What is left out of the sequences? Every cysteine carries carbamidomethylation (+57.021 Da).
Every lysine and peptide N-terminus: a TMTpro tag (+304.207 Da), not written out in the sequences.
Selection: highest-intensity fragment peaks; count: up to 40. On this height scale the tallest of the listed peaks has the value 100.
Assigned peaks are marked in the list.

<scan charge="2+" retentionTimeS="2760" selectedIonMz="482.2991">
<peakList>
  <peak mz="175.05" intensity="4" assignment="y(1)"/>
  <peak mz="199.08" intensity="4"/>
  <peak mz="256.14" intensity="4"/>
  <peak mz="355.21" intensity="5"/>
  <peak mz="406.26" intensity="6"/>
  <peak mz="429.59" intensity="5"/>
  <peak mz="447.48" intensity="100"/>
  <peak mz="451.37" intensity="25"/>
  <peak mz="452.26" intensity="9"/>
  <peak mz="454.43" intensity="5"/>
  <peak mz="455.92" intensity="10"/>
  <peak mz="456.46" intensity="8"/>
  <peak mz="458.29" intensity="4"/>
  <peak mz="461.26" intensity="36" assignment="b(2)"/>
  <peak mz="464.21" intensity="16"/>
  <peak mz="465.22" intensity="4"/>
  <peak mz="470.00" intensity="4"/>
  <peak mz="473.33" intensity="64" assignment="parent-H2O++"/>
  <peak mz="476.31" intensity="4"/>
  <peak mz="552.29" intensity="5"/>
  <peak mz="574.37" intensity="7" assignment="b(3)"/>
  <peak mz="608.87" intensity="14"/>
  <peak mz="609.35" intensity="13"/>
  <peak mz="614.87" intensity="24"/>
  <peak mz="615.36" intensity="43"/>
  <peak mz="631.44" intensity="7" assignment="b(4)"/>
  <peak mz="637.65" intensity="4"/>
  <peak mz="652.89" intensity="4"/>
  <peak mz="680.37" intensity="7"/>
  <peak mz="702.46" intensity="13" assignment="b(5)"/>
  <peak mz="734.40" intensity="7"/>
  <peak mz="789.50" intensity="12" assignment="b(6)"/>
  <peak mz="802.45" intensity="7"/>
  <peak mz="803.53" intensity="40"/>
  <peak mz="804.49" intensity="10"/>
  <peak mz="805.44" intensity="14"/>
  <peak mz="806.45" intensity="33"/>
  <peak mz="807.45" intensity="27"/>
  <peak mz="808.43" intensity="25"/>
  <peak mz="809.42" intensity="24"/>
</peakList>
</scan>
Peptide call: GVLGASR [0.80] / GVIGASR [0.20]
Leucine and isoleucine cannot be told apart here.
Precursor neutral mass: 962.584 Da

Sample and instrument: The analysed material came from Streptomyces formicae. Sample details: material: whole-cell biomass; medium: SFM agar; time: 5 days growth. Digestion enzyme: trypsin. Fragmentation: CID; instrument: Orbitrap Eclipse. Fragment tolerance: 0.5 m/z.